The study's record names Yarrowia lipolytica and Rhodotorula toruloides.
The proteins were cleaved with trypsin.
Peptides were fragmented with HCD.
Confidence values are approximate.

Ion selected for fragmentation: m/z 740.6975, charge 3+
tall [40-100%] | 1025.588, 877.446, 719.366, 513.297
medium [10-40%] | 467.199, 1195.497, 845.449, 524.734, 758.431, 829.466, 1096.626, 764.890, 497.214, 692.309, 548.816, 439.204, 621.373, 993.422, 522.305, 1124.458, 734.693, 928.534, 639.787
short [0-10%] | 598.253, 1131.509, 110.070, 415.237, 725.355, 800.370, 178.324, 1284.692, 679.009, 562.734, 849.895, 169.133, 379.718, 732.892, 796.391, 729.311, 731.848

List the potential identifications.
ANSGHPGAPM(+15.99)GMAPVAHVLFSR [99%]

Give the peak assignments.
* 522.305 = y4
* 621.373 = y5
* 758.431 = y6
* 379.718 = y6 2+
* 829.466 = y7
* 415.237 = y7 2+
* 928.534 = y8
* 1025.588 = y9
* 513.297 = y9 2+
* 1096.626 = y10
* 548.816 = y10 2+
* 1284.692 = y12
* 764.890 = y14 2+
* 877.446 = y17 2+
* 679.009 = y20 3+
* 467.199 = b5
* 692.309 = b8
* 993.422 = b11
* 497.214 = b11 2+
* 1124.458 = b12
* 562.734 = b12 2+
* 1195.497 = b13
* 598.253 = b13 2+
* 849.895 = b18 2+
* 732.892 = y14-CH4SO 2+
* 845.449 = y17-CH4SO 2+
* 439.204 = a5
* 719.366 = precursor-CH4SO 3+
* 734.693 = precursor-H2O 3+
* 110.070 = Imm-H